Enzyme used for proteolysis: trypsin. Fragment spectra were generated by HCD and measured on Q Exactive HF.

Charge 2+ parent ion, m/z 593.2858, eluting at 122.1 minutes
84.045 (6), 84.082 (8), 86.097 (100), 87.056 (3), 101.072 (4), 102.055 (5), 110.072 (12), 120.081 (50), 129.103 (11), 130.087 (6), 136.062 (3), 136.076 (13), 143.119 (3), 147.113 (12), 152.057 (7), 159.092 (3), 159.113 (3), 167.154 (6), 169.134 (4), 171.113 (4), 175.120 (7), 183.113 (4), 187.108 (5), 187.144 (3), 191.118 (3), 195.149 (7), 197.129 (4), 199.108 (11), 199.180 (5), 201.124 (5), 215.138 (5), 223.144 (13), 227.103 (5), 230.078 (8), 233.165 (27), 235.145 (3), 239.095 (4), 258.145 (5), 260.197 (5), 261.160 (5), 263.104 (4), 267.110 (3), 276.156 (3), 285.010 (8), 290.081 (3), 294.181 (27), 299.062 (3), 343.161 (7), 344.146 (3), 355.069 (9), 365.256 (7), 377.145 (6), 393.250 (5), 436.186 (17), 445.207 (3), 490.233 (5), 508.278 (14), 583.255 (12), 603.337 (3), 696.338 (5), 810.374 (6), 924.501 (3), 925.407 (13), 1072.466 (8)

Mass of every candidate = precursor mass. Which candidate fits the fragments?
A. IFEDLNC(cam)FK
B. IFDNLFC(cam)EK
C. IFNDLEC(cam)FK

Best fit: B
Match counts for b and y ions: 5 for A, 10 for B and 8 for C.

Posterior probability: 0.99
Fragment assignments:
m/z 147.113: y1
m/z 276.156: y2
m/z 436.186: y3
m/z 583.255: y4
m/z 696.338: y5
m/z 810.374: y6
m/z 925.407: y7
m/z 1072.466: y8
m/z 261.160: b2
m/z 490.233: b4
m/z 129.103: y1-H2O
m/z 130.087: y1-NH3
m/z 258.145: y2-H2O
m/z 233.165: a2
m/z 230.078: internal DN
m/z 263.104: internal FD
m/z 290.081: internal C(cam)E
m/z 343.161: internal DNL
m/z 377.145: internal FDN
m/z 84.045: imm. E-H2O
m/z 84.082: imm. K-NH3
m/z 86.097: imm. L/I
m/z 87.056: imm. N
m/z 102.055: imm. E
m/z 120.081: imm. F